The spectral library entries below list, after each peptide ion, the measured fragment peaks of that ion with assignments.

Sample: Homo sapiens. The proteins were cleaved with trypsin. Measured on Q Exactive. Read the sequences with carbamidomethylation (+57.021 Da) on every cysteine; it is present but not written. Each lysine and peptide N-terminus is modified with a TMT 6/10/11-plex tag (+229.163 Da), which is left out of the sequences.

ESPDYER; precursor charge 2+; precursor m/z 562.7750
mass 112.09, int 9, assignment immonium R-NH3
mass 115.09, int 6
mass 116.07, int 17
mass 119.05, int 3
mass 136.08, int 53, assignment immonium Y
mass 154.06, int 4
mass 157.10, int 4, assignment int. SP-CO
mass 157.11, int 3, assignment y1-H2O
mass 158.09, int 21, assignment y1-NH3
mass 173.15, int 5
mass 175.12, int 80, assignment y1
mass 185.09, int 6, assignment int. SP
mass 186.15, int 6
mass 188.16, int 5
mass 213.09, int 22, assignment int. PD
mass 226.12, int 4
mass 230.17, int 50, assignment tag ion
mass 244.13, int 3
mass 248.18, int 15
mass 251.10, int 6
mass 265.12, int 12, assignment int. YE-CO
mass 269.12, int 7
mass 273.21, int 5
mass 287.13, int 7, assignment y2-NH3
mass 293.11, int 7, assignment int. YE
mass 300.12, int 14, assignment int. SPD
mass 304.16, int 6, assignment y2
mass 317.20, int 8
mass 330.14, int 3
mass 331.22, int 19, assignment a1
mass 345.20, int 3
mass 348.15, int 4
mass 359.21, int 33, assignment b1
mass 376.15, int 8, assignment int. PDY
mass 418.25, int 15, assignment a2
mass 428.23, int 3, assignment b2-H2O
mass 432.19, int 7
mass 435.19, int 4
mass 446.24, int 36, assignment b2
mass 450.20, int 8, assignment y3-NH3
mass 467.22, int 65, assignment y3
mass 487.76, int 4
mass 505.19, int 5, assignment int. PDYE
mass 530.78, int 10
mass 565.23, int 5, assignment y4-NH3
mass 582.25, int 4, assignment y4
mass 586.34, int 12
mass 658.32, int 100, assignment b4
mass 662.28, int 6, assignment y5-NH3
mass 679.30, int 12, assignment y5
mass 686.32, int 4
mass 716.36, int 5
mass 766.33, int 21, assignment y6
mass 773.35, int 4
mass 793.39, int 7, assignment a5
mass 821.39, int 10, assignment b5
mass 895.38, int 4
mass 905.43, int 4
mass 950.41, int 4
mass 952.40, int 6
mass 967.42, int 9
mass 968.42, int 10
mass 969.42, int 16
mass 970.42, int 20
P(correct): 0.99

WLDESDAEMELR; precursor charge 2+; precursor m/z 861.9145
mass 125.26, int 10
mass 138.82, int 10
mass 146.55, int 10
mass 156.11, int 10
mass 158.09, int 18, assignment y1-NH3
mass 159.09, int 9, assignment immonium W
mass 160.31, int 8
mass 171.53, int 9
mass 175.12, int 34, assignment y1
mass 175.16, int 13
mass 176.16, int 18
mass 184.51, int 9
mass 187.82, int 10
mass 188.16, int 25
mass 227.80, int 10
mass 230.17, int 100, assignment tag ion
mass 231.73, int 9
mass 283.55, int 10
mass 288.20, int 35, assignment y2
mass 312.61, int 8
mass 362.04, int 10
mass 376.27, int 10
mass 388.26, int 23, assignment a1
mass 416.25, int 31, assignment b1
mass 507.06, int 10
mass 548.28, int 22, assignment y4
mass 644.36, int 31, assignment b3
mass 681.88, int 10
mass 748.36, int 41, assignment y6
mass 975.46, int 35, assignment b6
mass 978.44, int 11
mass 1027.05, int 11
mass 1046.50, int 22, assignment b7
mass 1079.47, int 17, assignment y9
mass 1126.28, int 10
mass 1175.55, int 15, assignment b8
P(correct): 0.99

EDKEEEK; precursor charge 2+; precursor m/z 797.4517
mass 157.13, int 7
mass 158.13, int 4
mass 158.14, int 10
mass 159.13, int 12
mass 175.12, int 13
mass 175.16, int 6
mass 176.16, int 12
mass 188.16, int 21
mass 230.17, int 100, assignment tag ion
mass 246.15, int 4
mass 248.18, int 7
mass 274.19, int 3
mass 312.18, int 5
mass 313.24, int 3
mass 330.27, int 3
mass 331.22, int 6, assignment a1
mass 344.25, int 6
mass 359.21, int 10, assignment b1
mass 376.24, int 3
mass 376.28, int 24, assignment y1
mass 402.25, int 4
mass 474.24, int 17, assignment b2
mass 486.34, int 3
mass 487.31, int 4, assignment y2-H2O
mass 505.32, int 9, assignment y2
mass 558.32, int 6
mass 560.83, int 6, assignment y5 2+
mass 609.82, int 3, assignment b6 2+
mass 616.35, int 3, assignment y3-H2O
mass 618.82, int 3
mass 634.36, int 9, assignment y3
mass 643.85, int 3
mass 718.89, int 8
mass 727.36, int 3
mass 733.41, int 18
mass 733.53, int 4
mass 745.39, int 5, assignment y4-H2O
mass 763.40, int 9, assignment y4
mass 788.44, int 3, assignment precursor-H2O 2+
mass 803.41, int 3
mass 831.50, int 3, assignment b3
mass 861.36, int 3
mass 878.39, int 3
mass 932.54, int 4, assignment a4
mass 960.54, int 5, assignment b4
mass 962.54, int 5
mass 963.53, int 9
mass 1061.49, int 3
mass 1067.52, int 4
mass 1077.03, int 3
mass 1078.56, int 3
mass 1089.58, int 6, assignment b5
mass 1120.66, int 8, assignment y5
mass 1190.62, int 4, assignment a6
mass 1218.62, int 6, assignment b6
mass 1235.67, int 3
mass 1236.63, int 7
mass 1261.61, int 3
mass 1277.63, int 5
mass 1279.64, int 5
mass 1364.72, int 5
mass 1418.74, int 7
mass 1435.76, int 30
mass 1436.76, int 47
P(correct): 0.99

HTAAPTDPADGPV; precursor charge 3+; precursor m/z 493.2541
mass 116.07, int 5
mass 141.10, int 19
mass 155.08, int 18
mass 169.10, int 16
mass 169.13, int 7
mass 170.12, int 7
mass 176.16, int 8
mass 181.10, int 11
mass 184.12, int 7, assignment b1 2+
mass 185.09, int 5
mass 187.11, int 7
mass 188.16, int 7
mass 212.63, int 5
mass 215.14, int 56, assignment y2
mass 224.10, int 12
mass 225.64, int 11, assignment b2-H2O 2+
mass 227.07, int 7
mass 230.17, int 58, assignment tag ion
mass 234.64, int 13, assignment b2 2+
mass 240.10, int 5
mass 244.09, int 5, assignment int. ADG
mass 256.16, int 5
mass 261.15, int 7, assignment b3-H2O 2+
mass 270.11, int 6, assignment int. DGP
mass 270.16, int 10, assignment b3 2+
mass 272.16, int 5, assignment y3
mass 284.12, int 25, assignment int. DPA
mass 296.12, int 22, assignment int. PTD-H2O
mass 305.68, int 9, assignment b4 2+
mass 314.13, int 28, assignment int. PTD
mass 331.22, int 8
mass 339.23, int 9, assignment a1
mass 341.14, int 10, assignment int. PADG
mass 359.21, int 27
mass 367.23, int 38, assignment b1
mass 376.27, int 45
mass 385.17, int 7, assignment int. APTD
mass 402.25, int 11
mass 424.25, int 9
mass 430.25, int 51
mass 450.26, int 6, assignment b2-H2O
mass 462.24, int 11, assignment b7 2+
mass 468.28, int 28, assignment b2
mass 473.29, int 12
mass 487.31, int 16
mass 495.29, int 10
mass 501.29, int 52
mass 504.34, int 5
mass 505.32, int 52
mass 511.32, int 8, assignment a3
mass 521.30, int 13, assignment b3-H2O
mass 539.31, int 69, assignment b3
mass 582.35, int 15, assignment a4
mass 592.34, int 6, assignment b4-H2O
mass 602.33, int 11
mass 604.39, int 11
mass 609.35, int 5
mass 610.35, int 100, assignment b4
mass 619.36, int 5
mass 630.33, int 28
mass 719.41, int 6
mass 873.41, int 17
mass 905.47, int 5, assignment b7-H2O
mass 923.48, int 20, assignment b7
P(correct): 0.99